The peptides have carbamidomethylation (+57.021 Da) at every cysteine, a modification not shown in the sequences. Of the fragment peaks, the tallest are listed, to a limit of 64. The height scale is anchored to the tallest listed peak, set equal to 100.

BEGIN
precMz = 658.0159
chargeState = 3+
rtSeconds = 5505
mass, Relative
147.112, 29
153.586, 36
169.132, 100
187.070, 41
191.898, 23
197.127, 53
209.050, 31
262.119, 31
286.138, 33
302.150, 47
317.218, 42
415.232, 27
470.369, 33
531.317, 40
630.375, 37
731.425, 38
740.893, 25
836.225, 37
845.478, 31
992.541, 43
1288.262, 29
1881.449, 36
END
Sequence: AGQEVEGIPVFNTVVDAVK (probable, 90%)
Modified residues: none
Formula: C88H142N22O29
Monoisotopic mass: 1971.0313 Da
Share of listed intensity explained: 35%
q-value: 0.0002
Protein: Succinate--CoA ligase [ADP-forming] subunit alpha (sucD, A0A0K2G850)
Residues: 44-62
Protein's organism: Nitrospira moscoviensis
Neutral mass: 1971.026 Da
Residues whose order the peaks leave open: A1-V10, V15-D16, A17-V18
Annotation:
| m/z | ion |
|---|---|
| 992.541 | y9 |
| 317.218 | y3 |
| 531.317 | y5 |
| 731.425 | y7 |
| 630.375 | y6 |
| 286.138 | int(VEG) |
| 845.478 | y8 |
| 147.112 | y1 |

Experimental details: The sample material stems from Nitrospira moscoviensis. The sample: run type: fraction series; strain: M-1; genome: NZ_CP011801.1; material: cells; medium: NOB mineral salts medium with nitrite; setting: membrane bioreactor, steady state; extract: soluble protein fraction, high pH reversed-phase fractionated; fraction: high pH fraction 5. The protease here was trypsin. The instrument was Q Exactive.